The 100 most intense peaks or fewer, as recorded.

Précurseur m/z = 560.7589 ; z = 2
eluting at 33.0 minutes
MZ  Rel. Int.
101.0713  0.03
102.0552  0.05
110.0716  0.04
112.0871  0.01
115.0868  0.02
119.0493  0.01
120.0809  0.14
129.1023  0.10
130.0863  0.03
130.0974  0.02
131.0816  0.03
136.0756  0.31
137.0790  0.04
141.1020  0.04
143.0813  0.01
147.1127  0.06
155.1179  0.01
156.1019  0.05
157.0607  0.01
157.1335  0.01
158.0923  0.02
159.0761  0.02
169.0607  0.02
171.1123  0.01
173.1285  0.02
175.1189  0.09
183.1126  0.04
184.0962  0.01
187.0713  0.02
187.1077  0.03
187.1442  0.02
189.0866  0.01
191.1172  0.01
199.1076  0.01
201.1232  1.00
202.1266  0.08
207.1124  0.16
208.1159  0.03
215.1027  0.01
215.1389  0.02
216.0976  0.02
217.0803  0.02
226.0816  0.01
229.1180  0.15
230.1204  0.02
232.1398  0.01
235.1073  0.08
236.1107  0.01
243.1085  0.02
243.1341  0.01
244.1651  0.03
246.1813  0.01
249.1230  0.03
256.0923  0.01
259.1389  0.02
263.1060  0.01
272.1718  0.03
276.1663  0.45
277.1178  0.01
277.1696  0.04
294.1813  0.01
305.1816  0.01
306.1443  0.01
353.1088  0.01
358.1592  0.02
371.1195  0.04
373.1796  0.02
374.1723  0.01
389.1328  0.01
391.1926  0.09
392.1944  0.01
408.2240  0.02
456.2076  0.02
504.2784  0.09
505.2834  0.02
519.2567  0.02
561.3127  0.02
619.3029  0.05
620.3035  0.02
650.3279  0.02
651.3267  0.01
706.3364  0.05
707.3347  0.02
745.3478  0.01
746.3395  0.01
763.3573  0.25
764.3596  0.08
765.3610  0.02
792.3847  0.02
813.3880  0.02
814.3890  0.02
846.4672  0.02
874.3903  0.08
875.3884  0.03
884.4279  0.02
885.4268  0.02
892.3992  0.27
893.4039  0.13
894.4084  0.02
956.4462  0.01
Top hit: DIEGSDIDTR (very strong, 99%)
Modified residues: none
Cleavages seen: 8 of 9
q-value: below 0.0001
From protein: Exportin-2 (Cse1, Q9XZU1)
Position in protein: 376-385
Protein's organism: Drosophila melanogaster
Stretches of unproven order: D1-I2
Peaks accounted for:
102.06  immonium E
112.09  immonium R-NH3
158.09  y1-NH3
159.08  internal EG-CO
169.06  internal EG-H2O
175.12  y1
187.07  internal EG
189.09  internal DT-CO
201.12  a2
202.13  a2+i
215.14  internal IE-CO
217.08  internal DT
229.12  b2
230.12  b2+i
243.13  internal IE
259.14  y2-NH3
276.17  y2
277.17  y2+i
358.16  b3
373.18  y3-H2O
389.13  internal EGSD
391.19  y3
392.19  y3+i
504.28  y4
505.28  y4+i
619.30  y5
620.30  y5+i
706.34  y6
707.33  y6+i
745.35  y7-H2O
763.36  y7
764.36  y7+i
765.36  y7+2i
874.39  y8-H2O
875.39  y8-H2O+i
892.40  y8
893.40  y8+i
894.41  y8+2i

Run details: This one is from Drosophila melanogaster. The digestion used trypsin. The measurements used Q Exactive as the mass spectrometer and HCD for fragmentation.